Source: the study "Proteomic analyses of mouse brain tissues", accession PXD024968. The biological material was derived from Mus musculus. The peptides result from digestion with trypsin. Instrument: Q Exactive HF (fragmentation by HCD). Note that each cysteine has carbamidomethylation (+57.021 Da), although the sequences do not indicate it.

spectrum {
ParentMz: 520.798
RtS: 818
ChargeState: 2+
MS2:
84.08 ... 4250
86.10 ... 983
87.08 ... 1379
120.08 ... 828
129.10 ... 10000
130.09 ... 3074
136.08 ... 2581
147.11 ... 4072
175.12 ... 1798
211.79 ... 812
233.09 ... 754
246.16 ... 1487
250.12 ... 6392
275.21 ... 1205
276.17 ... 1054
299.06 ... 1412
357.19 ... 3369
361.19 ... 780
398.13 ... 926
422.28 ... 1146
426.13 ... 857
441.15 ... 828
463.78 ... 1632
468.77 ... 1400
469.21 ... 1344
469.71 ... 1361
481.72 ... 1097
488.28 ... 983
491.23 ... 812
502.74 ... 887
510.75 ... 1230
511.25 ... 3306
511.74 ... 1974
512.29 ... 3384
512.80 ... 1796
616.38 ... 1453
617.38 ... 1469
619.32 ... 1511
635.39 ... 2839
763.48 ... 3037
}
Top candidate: NYKNVFKK (firm)
Modified residues: none
Share of listed intensity explained: 57%
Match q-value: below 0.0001
Source protein: Calsequestrin-1 (Casq1, O09165)
Position in protein: 56-63
Stretches of unproven order: N4-V5
What each peak is:
129.10 → y1-18
250.12 → a2
84.08 → Imm-K-17
147.11 → y1
512.29 → precursor-17(2+)
130.09 → y1-17
763.48 → y6
635.39 → y5
136.08 → Imm-Y
463.78 → y7(2+)
619.32 → b5
275.21 → y2
422.28 → y3
120.08 → Imm-F
361.19 → int(NVF)